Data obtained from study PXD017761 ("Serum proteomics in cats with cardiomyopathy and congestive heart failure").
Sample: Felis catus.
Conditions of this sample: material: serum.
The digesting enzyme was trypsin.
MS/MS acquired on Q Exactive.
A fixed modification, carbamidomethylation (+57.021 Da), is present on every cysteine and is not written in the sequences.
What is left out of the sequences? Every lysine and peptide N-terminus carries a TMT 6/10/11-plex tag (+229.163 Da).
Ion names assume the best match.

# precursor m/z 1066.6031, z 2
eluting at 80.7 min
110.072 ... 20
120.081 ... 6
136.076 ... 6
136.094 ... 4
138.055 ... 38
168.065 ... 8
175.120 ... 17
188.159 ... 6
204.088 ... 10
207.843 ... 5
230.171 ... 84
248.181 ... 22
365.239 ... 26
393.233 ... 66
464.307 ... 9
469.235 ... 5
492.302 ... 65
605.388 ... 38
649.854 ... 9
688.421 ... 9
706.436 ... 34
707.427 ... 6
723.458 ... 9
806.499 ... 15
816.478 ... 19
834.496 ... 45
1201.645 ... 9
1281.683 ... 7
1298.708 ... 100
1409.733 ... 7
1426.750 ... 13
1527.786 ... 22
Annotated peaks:
m/z 175.12: y1 +R
m/z 1201.65: y12
m/z 1298.71: y13 +P
m/z 649.85: y13 2+
m/z 1426.75: y14 +Q
m/z 1527.79: y15 +T
m/z 393.23: b1 +Y
m/z 492.30: b2 +V
m/z 605.39: b3 +L
m/z 706.44: b4 +T
m/z 834.50: b5 +Q
m/z 1281.68: y13-NH3
m/z 1409.73: y14-NH3
m/z 688.42: b4-H2O
m/z 816.48: b5-H2O
m/z 365.24: a1
m/z 464.31: a2
m/z 806.50: a5
m/z 136.08: Imm-Y
m/z 230.17: intact tag
Assignment: YVLTQPPSVSVSLGQTAR [90%]
Elemental formula: C92[13C]4H159N24[15N]O29
Theoretical neutral mass: 2131.1840 Da
Error: +3.6 ppm
Matched intensity: 81%
Backbone bonds with an ion: 7 of 17
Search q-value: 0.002
Precursor neutral mass: 2131.192 Da
Specificity: one end was not made by the enzyme
Order taken from the database: P7-A17